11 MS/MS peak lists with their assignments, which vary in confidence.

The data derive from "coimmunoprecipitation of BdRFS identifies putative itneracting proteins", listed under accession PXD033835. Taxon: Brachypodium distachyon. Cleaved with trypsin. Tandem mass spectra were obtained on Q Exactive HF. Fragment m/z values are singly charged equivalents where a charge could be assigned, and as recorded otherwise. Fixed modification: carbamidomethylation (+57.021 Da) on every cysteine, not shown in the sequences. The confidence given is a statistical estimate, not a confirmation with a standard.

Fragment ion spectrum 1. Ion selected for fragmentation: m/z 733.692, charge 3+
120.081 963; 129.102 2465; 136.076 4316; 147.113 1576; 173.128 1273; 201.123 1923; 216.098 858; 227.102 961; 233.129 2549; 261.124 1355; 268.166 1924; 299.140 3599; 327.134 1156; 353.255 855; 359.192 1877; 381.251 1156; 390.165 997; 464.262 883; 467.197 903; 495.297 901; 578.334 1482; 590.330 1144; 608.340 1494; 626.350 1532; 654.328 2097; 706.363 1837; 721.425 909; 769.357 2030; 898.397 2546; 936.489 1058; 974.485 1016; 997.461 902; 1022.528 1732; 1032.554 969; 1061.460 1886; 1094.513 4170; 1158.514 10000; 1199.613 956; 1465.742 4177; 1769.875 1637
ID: LSGTPGLINTSPYEDGW(kyn)M(ox)IK
Certainty: toss-up
Other contenders: none close
Fragment ions:
- 1158.514: y9
- 136.076: imm. Y
- 1094.513: y9-CH4SO
- 233.129: int. PY-CO
- 898.397: y7
- 129.102: y1-H2O
- 654.328: y5
- 769.357: y6
- 268.166: int. PGL
- 201.123: b2
- 1061.460: y8
- 359.192: b4
- 147.113: y1
- 626.350: b7
- 608.340: b7-H2O
- 261.124: int. PY
- 173.128: a2
- 381.251: int. PGLI
- 590.330: y5-CH4SO
- 390.165: int. PYE
- 721.425: b8-H2O
- 997.461: y8-CH4SO
- 216.098: int. NT

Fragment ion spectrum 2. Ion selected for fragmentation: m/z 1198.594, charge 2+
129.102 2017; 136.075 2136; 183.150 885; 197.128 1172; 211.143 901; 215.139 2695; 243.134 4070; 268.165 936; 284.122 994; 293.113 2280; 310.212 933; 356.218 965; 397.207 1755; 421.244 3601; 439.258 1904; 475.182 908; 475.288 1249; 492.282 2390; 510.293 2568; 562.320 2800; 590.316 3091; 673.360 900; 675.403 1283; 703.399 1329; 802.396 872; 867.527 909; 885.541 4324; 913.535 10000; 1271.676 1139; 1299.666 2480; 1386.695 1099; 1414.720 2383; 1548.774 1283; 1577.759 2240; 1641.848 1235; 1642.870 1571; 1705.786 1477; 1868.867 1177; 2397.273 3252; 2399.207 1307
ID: no peptide assigned

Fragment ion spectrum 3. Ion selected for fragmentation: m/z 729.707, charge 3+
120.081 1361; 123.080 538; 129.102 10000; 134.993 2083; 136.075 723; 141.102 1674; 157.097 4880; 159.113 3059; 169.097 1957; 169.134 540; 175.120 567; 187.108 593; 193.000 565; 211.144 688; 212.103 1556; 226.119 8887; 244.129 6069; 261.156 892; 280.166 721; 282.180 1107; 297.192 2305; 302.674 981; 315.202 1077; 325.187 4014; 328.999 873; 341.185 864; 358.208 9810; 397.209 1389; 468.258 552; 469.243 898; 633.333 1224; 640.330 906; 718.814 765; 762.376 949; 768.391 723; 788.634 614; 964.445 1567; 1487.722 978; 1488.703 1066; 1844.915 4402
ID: GVSVPALDKDQLW(ox)EFQPNK
Certainty: toss-up
Other contenders: none close
Fragment ions:
- 129.102: a2
- 358.208: y3
- 226.119: b3-H2O
- 244.129: b3
- 157.097: b2
- 1844.915: y15
- 325.187: b4-H2O
- 159.113: int. VS-CO
- 169.097: int. PA
- 141.102: int. PA-CO
- 964.445: y7
- 212.103: int. PN
- 397.209: int. PALD
- 120.081: imm. F
- 633.333: y5
- 282.180: int. PAL
- 762.376: y6
- 640.330: int. PALDKD
- 469.243: y4-NH3
- 261.156: y2
- 341.185: y3-NH3
- 187.108: int. VS
- 468.258: y4-H2O

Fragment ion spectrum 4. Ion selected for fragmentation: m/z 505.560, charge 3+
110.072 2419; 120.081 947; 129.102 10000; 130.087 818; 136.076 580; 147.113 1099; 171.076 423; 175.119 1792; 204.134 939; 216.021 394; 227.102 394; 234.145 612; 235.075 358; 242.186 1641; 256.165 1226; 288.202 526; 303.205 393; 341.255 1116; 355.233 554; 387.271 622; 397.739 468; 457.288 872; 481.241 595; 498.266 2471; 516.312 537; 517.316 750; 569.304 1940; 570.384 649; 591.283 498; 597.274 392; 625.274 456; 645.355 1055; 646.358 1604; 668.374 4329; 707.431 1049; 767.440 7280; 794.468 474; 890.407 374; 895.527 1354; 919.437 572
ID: PGGEFHANNPEMSK
Certainty: likely
Other contenders: none close
Fragment ions:
- 129.102: y1-H2O
- 110.072: imm. H
- 147.113: y1
- 120.081: imm. F
- 130.087: y1-NH3
- 234.145: y2
- 591.283: y5
- 625.274: b6
- 890.407: y8

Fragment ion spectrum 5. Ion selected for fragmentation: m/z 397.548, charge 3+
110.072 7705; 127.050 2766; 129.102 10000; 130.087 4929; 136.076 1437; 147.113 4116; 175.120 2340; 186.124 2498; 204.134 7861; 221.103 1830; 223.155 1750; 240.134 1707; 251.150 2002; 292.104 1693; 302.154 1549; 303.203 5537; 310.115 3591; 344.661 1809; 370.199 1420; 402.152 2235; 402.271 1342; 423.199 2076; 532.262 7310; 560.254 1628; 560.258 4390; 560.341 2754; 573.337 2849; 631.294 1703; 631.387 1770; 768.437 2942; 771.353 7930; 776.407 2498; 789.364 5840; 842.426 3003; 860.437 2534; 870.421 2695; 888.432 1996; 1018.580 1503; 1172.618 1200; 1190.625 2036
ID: GDHIHAGTVVGK
Certainty: near certain
Other contenders: none close
Cleavage: one end was not made by the enzyme
Fragment ions:
- 129.102: y1-H2O
- 771.353: b8-H2O
- 204.134: y2
- 110.072: imm. H
- 532.262: a5
- 789.364: b8
- 303.203: y3
- 130.087: y1-NH3
- 560.258: b5
- 147.113: y1
- 310.115: b3
- 768.437: y8
- 560.341: y6
- 870.421: b9-H2O
- 860.437: a9
- 186.124: y2-H2O
- 423.199: b4
- 1190.625: parent
- 251.150: int. HI
- 888.432: b9
- 344.661: b7++
- 223.155: int. HI-CO
- 631.294: b6
- 292.104: b3-H2O
- 1018.580: y10
- 402.271: y4

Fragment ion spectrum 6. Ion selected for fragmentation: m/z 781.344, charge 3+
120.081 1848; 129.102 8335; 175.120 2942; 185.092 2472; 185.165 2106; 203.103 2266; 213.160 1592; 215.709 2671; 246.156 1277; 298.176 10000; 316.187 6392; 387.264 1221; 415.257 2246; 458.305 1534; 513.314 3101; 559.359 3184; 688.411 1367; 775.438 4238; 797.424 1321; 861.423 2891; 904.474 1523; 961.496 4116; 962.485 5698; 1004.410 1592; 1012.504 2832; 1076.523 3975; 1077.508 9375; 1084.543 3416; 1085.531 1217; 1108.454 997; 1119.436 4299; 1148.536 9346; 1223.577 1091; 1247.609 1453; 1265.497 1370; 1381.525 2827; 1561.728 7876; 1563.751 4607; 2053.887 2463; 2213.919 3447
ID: KCAERDEDDFN(deam)GESETAVLR
Certainty: near certain
Other contenders: none close
Fragment ions:
- 1119.436: b9
- 775.438: y7
- 961.496: y9
- 1076.523: y10
- 2213.919: y19
- 559.359: y5
- 175.120: y1
- 1381.525: b11
- 2053.887: y18
- 120.081: imm. F
- 1004.410: b8
- 458.305: y4
- 904.474: y8
- 688.411: y6
- 387.264: y3
- 1223.577: y11

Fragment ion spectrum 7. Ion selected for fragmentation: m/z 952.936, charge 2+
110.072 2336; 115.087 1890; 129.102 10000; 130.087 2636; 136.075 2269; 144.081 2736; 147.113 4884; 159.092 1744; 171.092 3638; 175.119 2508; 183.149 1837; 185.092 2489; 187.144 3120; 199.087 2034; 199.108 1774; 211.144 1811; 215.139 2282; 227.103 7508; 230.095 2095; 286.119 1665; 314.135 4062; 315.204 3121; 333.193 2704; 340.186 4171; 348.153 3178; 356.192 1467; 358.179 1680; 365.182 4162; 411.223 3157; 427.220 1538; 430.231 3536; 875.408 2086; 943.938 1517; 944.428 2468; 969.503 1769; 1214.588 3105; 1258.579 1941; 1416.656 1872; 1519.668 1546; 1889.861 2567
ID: PIM(ox)MSAGELESGNAGEPAK
Certainty: toss-up
Other contenders: none close
Fragment ions:
- 129.102: y1-H2O
- 147.113: y1
- 315.204: y3
- 130.087: y1-NH3
- 944.428: parent-NH3++
- 1258.579: y13
- 1416.656: y15
- 183.149: a2
- 211.144: b2
- 358.179: b3
- 427.220: y4-NH3
- 943.938: parent-H2O++

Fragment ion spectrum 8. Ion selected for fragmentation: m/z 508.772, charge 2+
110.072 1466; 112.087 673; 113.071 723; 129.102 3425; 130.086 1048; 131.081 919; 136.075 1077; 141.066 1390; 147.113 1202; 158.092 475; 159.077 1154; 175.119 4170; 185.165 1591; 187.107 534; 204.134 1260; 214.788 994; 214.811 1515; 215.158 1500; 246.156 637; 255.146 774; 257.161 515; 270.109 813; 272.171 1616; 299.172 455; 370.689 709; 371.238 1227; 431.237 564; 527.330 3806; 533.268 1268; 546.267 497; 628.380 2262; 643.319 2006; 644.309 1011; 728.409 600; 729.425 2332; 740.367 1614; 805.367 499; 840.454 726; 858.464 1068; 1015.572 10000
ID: GTETTGVVPR
Certainty: near certain
Other contenders: none close
Cleavage: one end was not made by the enzyme
Fragment ions:
- 175.119: y1
- 527.330: y5
- 729.425: y7
- 628.380: y6
- 272.171: y2
- 141.066: b2-H2O
- 371.238: y3
- 159.077: b2
- 858.464: y8
- 131.081: a2
- 270.109: b3-H2O
- 255.146: y2-NH3
- 840.454: y8-H2O
- 112.087: imm. R-NH3
- 158.092: y1-NH3

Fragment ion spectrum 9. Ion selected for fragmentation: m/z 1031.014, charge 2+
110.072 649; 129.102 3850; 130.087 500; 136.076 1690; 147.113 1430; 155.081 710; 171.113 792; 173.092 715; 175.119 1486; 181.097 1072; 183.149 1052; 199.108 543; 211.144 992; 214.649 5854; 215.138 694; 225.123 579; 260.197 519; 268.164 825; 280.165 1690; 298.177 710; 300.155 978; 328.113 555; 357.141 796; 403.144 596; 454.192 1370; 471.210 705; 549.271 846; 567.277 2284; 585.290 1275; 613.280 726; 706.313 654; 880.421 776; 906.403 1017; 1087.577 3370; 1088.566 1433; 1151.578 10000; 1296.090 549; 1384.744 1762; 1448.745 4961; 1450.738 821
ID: ATDS(fo)PLPTVPGYDM(ox)AGVVVK
Certainty: long shot
Other contenders: ATDS(fo)PLPTVP(ox)GYDMAGVVVK (long shot)
Fragment ions for the first candidate:
- 1151.578: y11
- 1448.745: y14
- 129.102: y1-H2O
- 1087.577: y11-CH4SO
- 1384.744: y14-CH4SO
- 136.076: imm. Y
- 280.165: int. PTV-H2O
- 147.113: y1
- 585.290: a6
- 613.280: b6
- 173.092: b2
- 155.081: b2-H2O
- 298.177: int. PTV
- 403.144: b4
- 328.113: int. DS(fo)P
- 130.087: y1-NH3

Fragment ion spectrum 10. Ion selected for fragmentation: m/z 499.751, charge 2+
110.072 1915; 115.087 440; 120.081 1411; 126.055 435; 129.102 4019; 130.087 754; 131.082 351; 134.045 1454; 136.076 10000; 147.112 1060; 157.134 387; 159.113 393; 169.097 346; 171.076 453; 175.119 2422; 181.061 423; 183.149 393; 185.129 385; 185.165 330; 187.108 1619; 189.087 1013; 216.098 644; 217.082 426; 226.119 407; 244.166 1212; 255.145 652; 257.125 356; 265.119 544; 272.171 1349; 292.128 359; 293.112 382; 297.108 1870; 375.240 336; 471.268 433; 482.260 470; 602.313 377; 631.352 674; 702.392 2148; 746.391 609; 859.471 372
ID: KFVAQGAYD
Certainty: near certain
Other contenders: none close
Cleavage: one end was not made by the enzyme
Fragment ions:
- 136.076: imm. Y
- 702.392: b7
- 297.108: y2
- 134.045: y1
- 120.081: imm. F
- 631.352: b6
- 292.128: int. GAY
- 257.125: int. AQG
- 375.240: b3

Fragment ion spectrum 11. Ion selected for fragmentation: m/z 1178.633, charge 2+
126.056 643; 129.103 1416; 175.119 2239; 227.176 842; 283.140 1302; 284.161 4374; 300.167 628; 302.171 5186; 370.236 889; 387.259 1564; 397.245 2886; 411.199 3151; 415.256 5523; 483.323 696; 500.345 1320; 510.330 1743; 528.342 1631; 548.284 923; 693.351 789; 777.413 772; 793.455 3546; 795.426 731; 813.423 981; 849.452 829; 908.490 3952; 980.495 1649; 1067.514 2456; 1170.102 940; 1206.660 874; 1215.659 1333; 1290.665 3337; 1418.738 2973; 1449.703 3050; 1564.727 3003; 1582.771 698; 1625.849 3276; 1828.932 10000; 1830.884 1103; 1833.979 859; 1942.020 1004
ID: TYGLSPDKETLEILAHVANQR selected as M+1
Certainty: toss-up
Other contenders: KNGHSEPSVSSGAFIGLSRGVLR selected as M+1 (long shot)
Fragment ions for the first candidate:
- 908.490: y8
- 175.119: y1
- 1833.979: y16
- 795.426: y7